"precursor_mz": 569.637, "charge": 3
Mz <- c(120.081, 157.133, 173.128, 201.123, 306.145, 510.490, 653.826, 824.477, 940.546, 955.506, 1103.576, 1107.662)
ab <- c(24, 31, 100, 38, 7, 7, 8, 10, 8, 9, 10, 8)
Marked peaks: y7 824.477, y8 +M 955.506, y11²⁺ +GFF 653.826, b2 +SL 201.123, a2 173.128, internal TGF 306.145, immonium F 120.081
Proposed sequence: SLVTGFFMQVAHLEK (good)
Molecular formula: C79H123N19O21S | Matched intensity: 75% | Cleavages seen: 4 of 14 | Protein: RNA helicase (NEZAVI_LOCUS83, A0A9P0DYJ0) | Location: 622-636 | Organism: Nezara viridula | Neutral mass: 1705.889 Da | Order taken from the database: S1-L2, V3-T4, G5-F7, Q9-K15

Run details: The origin of the sample is Nezara viridula. Salivary gland proteomes of two phytophagous stink bugs, the invasive brown marmorated stink bug and the native southern green stink bug, were characterised by LC-MS/MS to compare salivary protein functions relevant to plant-insect interactions. This part of the dataset holds the southern green stink bug sample. Recorded for this sample: material: salivary glands; sex and stage: mature female; extract: soluble protein extract, trypsin digest. The peptides result from digestion with trypsin. Measurements were performed with Q Exactive Plus as the instrument.